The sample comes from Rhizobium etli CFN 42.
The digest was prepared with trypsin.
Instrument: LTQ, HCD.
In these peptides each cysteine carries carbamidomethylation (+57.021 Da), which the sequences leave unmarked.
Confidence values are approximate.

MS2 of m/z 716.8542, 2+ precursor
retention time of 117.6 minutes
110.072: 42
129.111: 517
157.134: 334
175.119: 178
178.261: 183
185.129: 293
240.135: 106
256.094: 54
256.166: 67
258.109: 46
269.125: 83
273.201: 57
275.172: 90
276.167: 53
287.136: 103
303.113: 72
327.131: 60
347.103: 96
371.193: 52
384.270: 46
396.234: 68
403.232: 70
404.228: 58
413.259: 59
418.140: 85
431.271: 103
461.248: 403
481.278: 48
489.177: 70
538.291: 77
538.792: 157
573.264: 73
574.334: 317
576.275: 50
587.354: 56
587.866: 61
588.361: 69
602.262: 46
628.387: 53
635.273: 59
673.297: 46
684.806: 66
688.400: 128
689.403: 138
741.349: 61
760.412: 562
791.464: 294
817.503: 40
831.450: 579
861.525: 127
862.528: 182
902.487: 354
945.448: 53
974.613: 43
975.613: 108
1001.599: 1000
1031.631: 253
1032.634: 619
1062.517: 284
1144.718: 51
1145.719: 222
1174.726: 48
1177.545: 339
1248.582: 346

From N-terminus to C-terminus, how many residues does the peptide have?
13 amino acid residues.

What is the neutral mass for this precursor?
1431.694 Da, the result of (m/z minus 1.00728) times 2.

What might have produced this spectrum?
ALADCAAWLGQTR
Estimated probability: 0.99
Next best: none

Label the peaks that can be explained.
{"y1 +R": 175.119, "y2 +T": 276.167, "y3 +Q": 404.228, "y4 +G": 461.248, "y5 +L": 574.334, "y6 +W": 760.412, "y7 +A": 831.450, "y8 +A": 902.487, "y9 +C": 1062.517, "y10 +D": 1177.545, "y11 +A": 1248.582, "b2 +AL": 185.129, "b3 +A": 256.166, "b4 +D": 371.193, "b6 +CA": 602.262, "b7 +A": 673.297, "a2": 157.134, "int GQT-H2O": 269.125, "int GQT": 287.136, "int CAA": 303.113, "int ADC": 347.103, "int ADCA": 418.140}

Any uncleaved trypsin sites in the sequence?
Count: 0.

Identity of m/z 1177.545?
For m/z 1177.545, the assignment is y10: the last 10 residues (DCAAWLGQTR), charge 1+.

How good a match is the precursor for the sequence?
With a calculated m/z of 716.8537, the error comes to +0.7 ppm.